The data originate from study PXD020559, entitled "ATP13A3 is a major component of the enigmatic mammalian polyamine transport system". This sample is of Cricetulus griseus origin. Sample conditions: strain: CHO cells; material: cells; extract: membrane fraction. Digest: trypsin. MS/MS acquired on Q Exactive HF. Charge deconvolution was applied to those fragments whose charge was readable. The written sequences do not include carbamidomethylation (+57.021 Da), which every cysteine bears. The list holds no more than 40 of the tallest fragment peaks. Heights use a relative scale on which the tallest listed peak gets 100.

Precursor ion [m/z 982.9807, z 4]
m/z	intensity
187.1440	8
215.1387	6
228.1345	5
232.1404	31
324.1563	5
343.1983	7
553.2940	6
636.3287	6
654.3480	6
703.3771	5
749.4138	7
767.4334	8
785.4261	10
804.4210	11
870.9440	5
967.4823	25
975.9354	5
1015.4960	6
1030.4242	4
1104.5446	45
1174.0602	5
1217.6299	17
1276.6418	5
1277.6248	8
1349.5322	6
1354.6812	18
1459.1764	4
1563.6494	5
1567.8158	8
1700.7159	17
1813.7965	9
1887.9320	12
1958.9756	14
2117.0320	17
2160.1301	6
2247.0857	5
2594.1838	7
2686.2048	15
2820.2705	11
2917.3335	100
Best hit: TLQVETLVQPPESCTESAAFGDTLHIHYTGSLVDGR
Assignment confidence: 99%
PTMs: only the fixed ones | Mass error: -0.3 ppm | Share of listed intensity explained: 80% | Backbone bonds with an ion: 20 of 35 | Species: Cricetulus griseus | Measured neutral mass: 3927.894 Da
Ions assigned:
a(2)	187.1440
b(2)	215.1387
internal QV	228.1345
y(2)	232.1404
internal PPE	324.1563
b(3)	343.1983
b(5)-H2O	553.2940
b(6)-H2O	654.3480
y(7)	703.3771
b(7)-H2O	767.4334
b(7)	785.4261
y(8)	804.4210
y(16)^2	870.9440
y(9)	967.4823
y(19)^2	1015.4960
y(10)	1104.5446
y(22)^2	1174.0602
y(11)	1217.6299
y(35)^3	1276.6418
y(12)	1354.6812
y(27)^2	1459.1764
y(17)	1887.9320
y(18)	1958.9756
y(20)	2117.0320
y(24)	2594.1838
y(26)	2820.2705
y(27)	2917.3335